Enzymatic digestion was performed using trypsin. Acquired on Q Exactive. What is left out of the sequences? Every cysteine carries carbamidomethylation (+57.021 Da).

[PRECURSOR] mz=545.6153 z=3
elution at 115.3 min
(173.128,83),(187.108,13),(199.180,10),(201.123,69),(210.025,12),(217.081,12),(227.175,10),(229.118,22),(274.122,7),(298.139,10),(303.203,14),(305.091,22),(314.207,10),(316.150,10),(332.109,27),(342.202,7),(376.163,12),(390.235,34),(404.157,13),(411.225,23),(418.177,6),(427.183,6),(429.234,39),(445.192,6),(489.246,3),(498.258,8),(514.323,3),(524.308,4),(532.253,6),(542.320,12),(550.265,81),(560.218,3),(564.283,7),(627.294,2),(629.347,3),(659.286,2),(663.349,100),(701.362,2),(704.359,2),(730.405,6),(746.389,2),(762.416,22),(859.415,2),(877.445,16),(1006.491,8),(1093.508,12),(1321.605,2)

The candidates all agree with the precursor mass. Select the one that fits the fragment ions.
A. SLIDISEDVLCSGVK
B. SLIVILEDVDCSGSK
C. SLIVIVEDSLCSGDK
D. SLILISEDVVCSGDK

The answer is A, SLIDISEDVLCSGVK.

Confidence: 99%
Fragment annotation:
m/z 173.128: a2
m/z 187.108: y4-NH3++
m/z 199.180: internal-LI-CO
m/z 201.123: b2
m/z 217.081: internal-SE
m/z 227.175: internal-LI
m/z 229.118: internal-ID
m/z 274.122: internal-LC
m/z 298.139: internal-DIS-H2O
m/z 303.203: y3
m/z 305.091: internal-CSG
m/z 314.207: b3
m/z 316.150: internal-DIS
m/z 332.109: internal-SED
m/z 342.202: internal-LID
m/z 390.235: y4
m/z 404.157: internal-CSGV
m/z 411.225: b4-H2O
m/z 418.177: internal-LCSG
m/z 429.234: b4
m/z 445.192: internal-DISE
m/z 514.323: a5
m/z 524.308: b5-H2O
m/z 532.253: y5-H2O
m/z 542.320: b5
m/z 550.265: y5
m/z 629.347: b6
m/z 663.349: y6
m/z 762.416: y7
m/z 877.445: y8
m/z 1006.491: y9
m/z 1093.508: y10